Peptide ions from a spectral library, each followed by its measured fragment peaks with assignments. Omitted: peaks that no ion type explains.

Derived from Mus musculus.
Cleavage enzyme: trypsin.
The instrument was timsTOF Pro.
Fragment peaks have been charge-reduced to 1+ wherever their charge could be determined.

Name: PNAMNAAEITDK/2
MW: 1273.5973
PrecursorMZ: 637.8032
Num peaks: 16
262.139 21 y2
283.136 17 b3
363.186 37 y3
476.272 14 y4
511.194 26 b5-NH3
605.313 14 y5
629.294 25 precursor-NH3++
653.275 16 b7-NH3
670.296 29 b7
676.360 20 y6
747.384 40 y7
861.436 100 y8
992.471 47 y9
1063.514 60 y10
1177.559 38 y11
1274.602 94 precursor
Conf.: 0.99

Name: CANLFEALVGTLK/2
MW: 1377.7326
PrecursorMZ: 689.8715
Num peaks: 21
289.095 24 b3
348.151 7 int(FEA)
400.258 3 y4-H2O
402.176 16 b4
418.260 22 y4
461.237 6 int(LFEA)
517.329 10 y5
532.222 4 b5-NH3
630.414 12 y6
683.446 4 y7-H2O
701.455 35 y7
812.483 4 y8-H2O
813.482 6 y8-NH3
830.498 73 y8
845.401 2 b8-NH3
862.401 3 b8
959.559 4 y9-H2O
960.545 3 y9-NH3
977.564 100 y9
1090.645 13 y10
1204.687 4 y11
Conf.: 0.99

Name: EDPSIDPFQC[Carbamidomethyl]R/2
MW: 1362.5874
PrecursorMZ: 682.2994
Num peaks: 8
298.176 5 int(PSI)
413.200 15 int(DPSI)
690.298 3 y5-NH3
707.329 100 y5
822.353 42 y6
935.447 5 y7
1022.471 9 y8
1119.522 47 y9
Conf.: 0.99

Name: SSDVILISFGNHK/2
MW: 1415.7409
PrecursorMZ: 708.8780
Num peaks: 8
290.094 16 b3
389.162 22 b4
602.305 32 y5
615.330 28 b6
689.326 16 y6
915.502 100 y8
1010.550 20 y9-H2O
1028.586 47 y9
Conf.: 0.99